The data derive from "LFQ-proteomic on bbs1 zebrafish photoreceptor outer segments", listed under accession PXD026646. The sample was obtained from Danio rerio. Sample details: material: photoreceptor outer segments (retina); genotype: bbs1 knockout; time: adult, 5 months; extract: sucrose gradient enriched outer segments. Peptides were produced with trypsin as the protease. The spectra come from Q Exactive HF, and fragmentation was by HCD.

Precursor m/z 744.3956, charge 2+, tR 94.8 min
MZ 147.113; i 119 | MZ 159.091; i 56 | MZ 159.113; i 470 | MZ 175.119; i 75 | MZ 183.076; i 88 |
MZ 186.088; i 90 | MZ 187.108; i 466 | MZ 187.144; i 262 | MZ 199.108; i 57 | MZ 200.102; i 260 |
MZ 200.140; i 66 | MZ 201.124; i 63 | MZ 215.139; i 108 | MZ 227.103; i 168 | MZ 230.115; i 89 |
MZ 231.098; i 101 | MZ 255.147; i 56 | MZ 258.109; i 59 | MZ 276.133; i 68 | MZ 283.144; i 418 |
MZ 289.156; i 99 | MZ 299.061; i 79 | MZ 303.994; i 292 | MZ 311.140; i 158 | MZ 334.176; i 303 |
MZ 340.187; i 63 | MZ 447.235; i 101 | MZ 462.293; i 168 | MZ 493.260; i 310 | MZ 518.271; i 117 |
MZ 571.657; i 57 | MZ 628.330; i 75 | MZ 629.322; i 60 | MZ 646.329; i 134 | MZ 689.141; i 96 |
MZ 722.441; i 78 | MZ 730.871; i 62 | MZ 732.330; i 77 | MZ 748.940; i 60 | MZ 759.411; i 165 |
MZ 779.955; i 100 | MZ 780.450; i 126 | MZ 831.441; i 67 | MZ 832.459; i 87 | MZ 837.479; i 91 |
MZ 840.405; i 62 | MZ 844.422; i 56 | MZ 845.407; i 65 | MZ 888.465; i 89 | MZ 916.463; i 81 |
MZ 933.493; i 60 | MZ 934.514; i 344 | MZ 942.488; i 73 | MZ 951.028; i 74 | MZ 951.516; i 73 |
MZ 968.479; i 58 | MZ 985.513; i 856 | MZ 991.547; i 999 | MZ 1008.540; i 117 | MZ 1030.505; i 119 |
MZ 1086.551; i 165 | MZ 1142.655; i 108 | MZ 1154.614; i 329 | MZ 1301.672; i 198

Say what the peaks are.
- 147.113: y(1) +K
- 462.293: y(4) +TLT
- 722.441: y(6) +FI
- 837.479: y(7) +D
- 934.514: y(8) +P
- 991.547: y(9) +G
- 1154.614: y(10) +Y
- 1301.672: y(11) +F
- 187.108: b(2) +SV
- 334.176: b(3) +F
- 159.113: a(2)

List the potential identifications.
  SVFYGPDFITLTK - 99%

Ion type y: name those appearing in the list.
y1, y4, y6, y7, y8, y9, y10 and y11.

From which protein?
Uncharacterized protein isoform X1 (zgc:110319, A0AC58H2B1), residues 104 to 116.